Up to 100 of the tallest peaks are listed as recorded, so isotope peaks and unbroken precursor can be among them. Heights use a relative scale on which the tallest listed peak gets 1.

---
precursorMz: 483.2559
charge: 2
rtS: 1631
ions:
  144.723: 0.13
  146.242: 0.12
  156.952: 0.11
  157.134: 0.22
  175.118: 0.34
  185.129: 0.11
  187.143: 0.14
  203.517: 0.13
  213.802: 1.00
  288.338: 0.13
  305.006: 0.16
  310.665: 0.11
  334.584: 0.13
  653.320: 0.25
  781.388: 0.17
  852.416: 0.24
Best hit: IAQSYIDR [99%]
Modified residues: none
Mass error: -0.6 ppm
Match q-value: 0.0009
Protein match: Corrinoid adenosyltransferase (Rv1314c, P9WP99)
Protein positions: 92-99
Species: Mycobacterium tuberculosis
Stretches of unproven order: S4-D7
Annotation: y1 175.12, y5 653.32, y7 852.42, a2 157.13, y6 781.39, b2 185.13

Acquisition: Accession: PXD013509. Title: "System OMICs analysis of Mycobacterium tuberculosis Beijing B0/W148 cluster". The sample was obtained from Mycobacterium tuberculosis. The sample: material: cells; medium: Middlebrook 7H9 with OADC; extract: whole-cell lysate, in-gel trypsin digest. The protease here was trypsin. Spectra from Q Exactive.